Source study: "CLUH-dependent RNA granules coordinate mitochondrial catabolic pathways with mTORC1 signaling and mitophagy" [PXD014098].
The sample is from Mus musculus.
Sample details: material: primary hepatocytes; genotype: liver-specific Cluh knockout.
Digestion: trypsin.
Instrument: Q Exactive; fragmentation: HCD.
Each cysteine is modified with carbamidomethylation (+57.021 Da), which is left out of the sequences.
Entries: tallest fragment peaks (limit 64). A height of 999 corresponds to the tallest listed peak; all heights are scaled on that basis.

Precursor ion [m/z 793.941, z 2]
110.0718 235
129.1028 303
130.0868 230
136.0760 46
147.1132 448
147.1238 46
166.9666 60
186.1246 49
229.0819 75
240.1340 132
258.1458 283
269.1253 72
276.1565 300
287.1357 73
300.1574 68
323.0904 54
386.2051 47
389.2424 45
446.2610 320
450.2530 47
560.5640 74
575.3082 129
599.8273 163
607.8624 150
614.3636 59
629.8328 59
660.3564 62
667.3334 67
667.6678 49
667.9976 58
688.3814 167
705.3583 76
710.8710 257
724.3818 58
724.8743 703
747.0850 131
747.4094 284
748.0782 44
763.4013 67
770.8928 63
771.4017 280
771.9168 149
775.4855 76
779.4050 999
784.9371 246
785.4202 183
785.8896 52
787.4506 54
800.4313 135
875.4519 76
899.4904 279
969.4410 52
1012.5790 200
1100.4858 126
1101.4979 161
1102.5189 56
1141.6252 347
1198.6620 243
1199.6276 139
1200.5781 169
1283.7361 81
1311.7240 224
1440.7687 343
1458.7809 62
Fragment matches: 147.1132: y(1)+ +K, 276.1565: y(2)+ +E, 389.2424: y(3)+ +L, 446.2610: y(4)+ +G, 575.3082: y(5)+ +E, 688.3814: y(6)+ +L, 787.4506: y(7)+ +V, 607.8624: y(11)++, 800.4313: b(8)+, 899.4904: b(9)+ +V, 450.2530: b(9)++, 1012.5790: b(10)+ +L, 1141.6252: b(11)+ +E, 1198.6620: b(12)+ +G, 599.8273: b(12)++, 1311.7240: b(13)+ +L, 1440.7687: b(14)+ +E, 129.1028: y(1)-H2O+, 130.0868: y(1)-NH3+, 258.1458: y(2)-H2O+, 1283.7361: a(13)+, 784.9371: prec-H2O++, 785.4202: prec-NH3++, 300.1574: LEG internal
Candidate: AATEGRTLVLEGLEK
Posterior probability: 99%
From protein: von Willebrand factor A domain-containing protein 8 (Vwa8, Q8CC88) | Position in protein: 165-179 | Neutral mass: 1585.867 Da | Residues the ladder does not order: A1-E4, G5-L8